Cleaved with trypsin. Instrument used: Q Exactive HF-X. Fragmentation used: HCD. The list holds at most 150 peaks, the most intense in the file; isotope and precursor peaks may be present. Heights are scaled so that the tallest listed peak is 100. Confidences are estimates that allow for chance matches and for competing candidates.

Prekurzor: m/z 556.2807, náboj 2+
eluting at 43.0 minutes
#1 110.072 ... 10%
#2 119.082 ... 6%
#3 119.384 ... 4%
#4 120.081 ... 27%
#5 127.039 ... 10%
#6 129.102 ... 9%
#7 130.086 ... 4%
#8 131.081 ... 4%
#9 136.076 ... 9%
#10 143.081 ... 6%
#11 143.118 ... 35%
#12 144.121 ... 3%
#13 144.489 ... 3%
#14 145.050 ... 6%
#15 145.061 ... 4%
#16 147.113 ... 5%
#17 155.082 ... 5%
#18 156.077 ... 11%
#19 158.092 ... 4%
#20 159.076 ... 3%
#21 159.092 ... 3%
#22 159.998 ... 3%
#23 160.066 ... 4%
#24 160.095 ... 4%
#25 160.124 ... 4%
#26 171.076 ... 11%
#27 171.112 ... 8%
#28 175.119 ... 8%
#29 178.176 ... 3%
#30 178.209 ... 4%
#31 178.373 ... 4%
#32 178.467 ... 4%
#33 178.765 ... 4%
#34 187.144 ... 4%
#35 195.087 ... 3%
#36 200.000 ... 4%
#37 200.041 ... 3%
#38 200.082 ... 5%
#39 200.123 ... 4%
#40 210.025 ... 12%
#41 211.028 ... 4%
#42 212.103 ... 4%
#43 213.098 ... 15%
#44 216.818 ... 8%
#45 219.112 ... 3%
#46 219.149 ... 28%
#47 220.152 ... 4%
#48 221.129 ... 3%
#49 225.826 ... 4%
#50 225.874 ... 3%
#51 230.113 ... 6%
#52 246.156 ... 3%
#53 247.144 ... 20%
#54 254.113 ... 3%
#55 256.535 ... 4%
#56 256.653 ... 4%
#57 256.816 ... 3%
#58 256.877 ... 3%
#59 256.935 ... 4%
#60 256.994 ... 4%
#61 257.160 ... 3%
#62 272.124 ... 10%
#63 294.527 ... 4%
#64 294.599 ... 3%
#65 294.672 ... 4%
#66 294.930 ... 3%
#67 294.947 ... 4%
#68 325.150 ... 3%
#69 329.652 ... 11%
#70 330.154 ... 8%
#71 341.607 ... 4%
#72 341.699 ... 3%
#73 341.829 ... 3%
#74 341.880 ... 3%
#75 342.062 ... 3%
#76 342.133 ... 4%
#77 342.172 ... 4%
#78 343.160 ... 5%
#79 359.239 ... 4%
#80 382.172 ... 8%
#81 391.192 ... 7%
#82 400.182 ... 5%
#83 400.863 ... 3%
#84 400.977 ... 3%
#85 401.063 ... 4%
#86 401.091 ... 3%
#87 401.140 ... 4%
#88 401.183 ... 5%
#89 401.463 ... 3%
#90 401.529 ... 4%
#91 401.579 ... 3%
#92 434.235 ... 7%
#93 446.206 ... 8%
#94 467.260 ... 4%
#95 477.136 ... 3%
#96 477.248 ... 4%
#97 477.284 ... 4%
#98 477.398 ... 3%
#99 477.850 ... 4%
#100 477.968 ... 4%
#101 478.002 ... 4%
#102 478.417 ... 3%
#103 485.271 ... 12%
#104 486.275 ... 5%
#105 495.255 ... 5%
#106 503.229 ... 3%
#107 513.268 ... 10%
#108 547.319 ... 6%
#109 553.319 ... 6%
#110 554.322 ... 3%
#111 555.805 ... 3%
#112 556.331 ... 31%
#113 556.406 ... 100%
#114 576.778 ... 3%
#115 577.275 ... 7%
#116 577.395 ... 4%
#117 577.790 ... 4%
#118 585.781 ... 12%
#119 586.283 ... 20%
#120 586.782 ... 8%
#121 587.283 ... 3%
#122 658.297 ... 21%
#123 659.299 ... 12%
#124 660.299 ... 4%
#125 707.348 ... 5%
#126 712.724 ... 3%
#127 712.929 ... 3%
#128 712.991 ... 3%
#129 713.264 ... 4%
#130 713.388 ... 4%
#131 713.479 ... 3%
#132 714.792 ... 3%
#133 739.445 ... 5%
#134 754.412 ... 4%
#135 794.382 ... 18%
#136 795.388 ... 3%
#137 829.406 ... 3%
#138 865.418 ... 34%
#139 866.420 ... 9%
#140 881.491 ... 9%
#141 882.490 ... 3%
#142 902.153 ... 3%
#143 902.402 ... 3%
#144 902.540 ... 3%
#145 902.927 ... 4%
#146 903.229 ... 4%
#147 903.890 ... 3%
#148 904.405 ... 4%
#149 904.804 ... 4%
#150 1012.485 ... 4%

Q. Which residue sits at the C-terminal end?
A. R, that is, arginine.

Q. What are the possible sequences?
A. VFASC[Carbamidomethyl]LGTTR (prob. 0.99)

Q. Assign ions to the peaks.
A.
120.081 → F immonium
158.092 → y1-NH3
175.119 → y1
219.149 → a2
220.152 → a2 M+1
247.144 → b2
434.235 → y4
547.319 → y5
707.348 → y6
794.382 → y7
795.388 → y7 M+1
865.418 → y8
866.420 → y8 M+1
1012.485 → y9

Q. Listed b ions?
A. b2.

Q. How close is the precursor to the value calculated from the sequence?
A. We calculate m/z 556.2819, so the error is -2.1 ppm.